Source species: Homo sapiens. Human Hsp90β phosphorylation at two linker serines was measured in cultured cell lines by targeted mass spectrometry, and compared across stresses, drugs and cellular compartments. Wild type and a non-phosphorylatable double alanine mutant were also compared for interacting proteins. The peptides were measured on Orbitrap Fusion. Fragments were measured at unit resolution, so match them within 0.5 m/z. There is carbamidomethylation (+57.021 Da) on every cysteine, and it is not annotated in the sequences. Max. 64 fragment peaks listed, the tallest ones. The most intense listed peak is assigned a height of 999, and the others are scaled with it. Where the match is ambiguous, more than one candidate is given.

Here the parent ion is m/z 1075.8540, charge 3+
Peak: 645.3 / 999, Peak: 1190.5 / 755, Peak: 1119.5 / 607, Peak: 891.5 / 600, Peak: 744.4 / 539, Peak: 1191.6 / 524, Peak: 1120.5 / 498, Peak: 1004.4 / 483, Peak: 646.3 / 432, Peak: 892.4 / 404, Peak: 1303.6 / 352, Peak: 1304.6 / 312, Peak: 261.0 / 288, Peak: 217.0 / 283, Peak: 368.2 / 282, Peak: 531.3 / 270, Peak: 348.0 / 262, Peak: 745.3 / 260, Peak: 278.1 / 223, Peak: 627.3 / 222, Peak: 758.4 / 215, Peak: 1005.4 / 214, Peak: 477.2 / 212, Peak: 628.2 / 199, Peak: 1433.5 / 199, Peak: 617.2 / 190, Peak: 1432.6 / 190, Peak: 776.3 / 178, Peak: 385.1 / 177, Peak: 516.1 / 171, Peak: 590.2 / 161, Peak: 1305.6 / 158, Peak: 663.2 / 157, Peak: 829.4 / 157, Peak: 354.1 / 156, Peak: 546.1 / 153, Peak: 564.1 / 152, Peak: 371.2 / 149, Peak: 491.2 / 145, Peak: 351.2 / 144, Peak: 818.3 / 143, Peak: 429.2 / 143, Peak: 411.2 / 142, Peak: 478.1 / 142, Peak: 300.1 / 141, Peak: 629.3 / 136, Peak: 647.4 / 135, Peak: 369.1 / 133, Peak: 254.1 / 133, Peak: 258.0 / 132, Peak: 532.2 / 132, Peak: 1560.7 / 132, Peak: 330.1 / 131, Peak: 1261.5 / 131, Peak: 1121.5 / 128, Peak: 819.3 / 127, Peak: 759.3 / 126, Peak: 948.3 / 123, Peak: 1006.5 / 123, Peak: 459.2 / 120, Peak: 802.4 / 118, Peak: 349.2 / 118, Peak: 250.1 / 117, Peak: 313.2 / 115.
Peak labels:
254.1	y2
368.2	y3
531.3	y4
645.3	y5
744.4	y6
891.5	y7
1004.4	y8
1119.5	y9
1190.5	y10
1303.6	y11
1432.6	y12
1560.7	y13
217.0	b2
348.0	b3
477.2	b4
564.1	b5
663.2	b6
776.3	b7
351.2	y3-NH3
627.3	y5-H2O
330.1	b3-H2O
459.2	b4-H2O
546.1	b5-H2O
758.4	b7-H2O
829.4	b8-H2O
646.3	y5 M+1
745.3	y6 M+1
759.3	b7-H2O M+1
892.4	y7 M+1
1005.4	y8 M+1
1120.5	y9 M+1
1191.6	y10 M+1
1304.6	y11 M+1
1433.5	y12 M+1
Peptide call: SEMESVLAQLDNYGQQELADLFVNYNVK(+8.01) - firm, 99%
Mods: a heavy SILAC label on K28 | Chemical formula: C135[13C]6H217N33[15N]2O49S | Calculated monoisotopic mass: 3224.5427 Da | Precursor mass error: -0.8 ppm | Explained intensity: 70% | Cleavages seen: 18 of 27 | Protein match: Glycine--tRNA ligase (GARS1, P41250) | Location: 237-264 | Measured neutral mass: 3224.540 Da | Order taken from the database: S1-E2, A8-Q15, V27-K28